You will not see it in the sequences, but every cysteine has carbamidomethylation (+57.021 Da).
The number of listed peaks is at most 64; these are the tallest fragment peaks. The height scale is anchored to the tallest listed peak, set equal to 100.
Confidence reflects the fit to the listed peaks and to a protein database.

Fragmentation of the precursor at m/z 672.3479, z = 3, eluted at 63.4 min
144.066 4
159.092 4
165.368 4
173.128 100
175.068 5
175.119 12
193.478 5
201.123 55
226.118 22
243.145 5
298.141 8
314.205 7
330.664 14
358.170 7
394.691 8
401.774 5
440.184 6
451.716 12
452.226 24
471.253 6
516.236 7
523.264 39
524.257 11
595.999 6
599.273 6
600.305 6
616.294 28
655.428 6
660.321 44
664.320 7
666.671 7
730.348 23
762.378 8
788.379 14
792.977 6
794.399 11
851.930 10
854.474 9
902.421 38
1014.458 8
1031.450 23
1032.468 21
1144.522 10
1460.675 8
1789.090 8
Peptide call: SLLNKDLSLENGAHAYNR
Confidence: confident
Chemical formula: C86H139N27O29
Theoretical neutral mass: 2014.0232 Da
Error: -0.7 ppm
Backbone bonds with an ion: 12 of 17
Measured neutral mass: 2014.022 Da
Ions assigned:
144.066 4 ?
159.092 4 ?
165.368 4 ?
173.128 100 a2
175.068 5 ?
175.119 12 y1
193.478 5 ?
201.123 55 b2
226.118 22 ?
243.145 5 internal-NK
298.141 8 ?
314.205 7 b3
330.664 14 y5++
358.170 7 internal-NKD
394.691 8 y7++
401.774 5 ?
440.184 6 ?
451.716 12 y8++
452.226 24 y3
471.253 6 internal-LNKD
516.236 7 y9++
523.264 39 y4
524.257 11 ?
595.999 6 ?
599.273 6 ?
600.305 6 ?
616.294 28 y11++
655.428 6 ?
660.321 44 y5
664.320 7 y12-NH3++
666.671 7 parent-NH3+++
730.348 23 y13++
762.378 8 ?
788.379 14 y7
792.977 6 ?
794.399 11 y14++
851.930 10 ?
854.474 9 ?
902.421 38 y8
1014.458 8 ?
1031.450 23 ?
1032.468 21 ?
1144.522 10 ?
1460.675 8 ?
1789.090 8 ?

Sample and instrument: This sample is of Homo sapiens origin. Conditions of this sample: material: cultured cells; fraction: HILIC fraction 12. Enzymatic digestion was performed using trypsin. Fragmentation: HCD.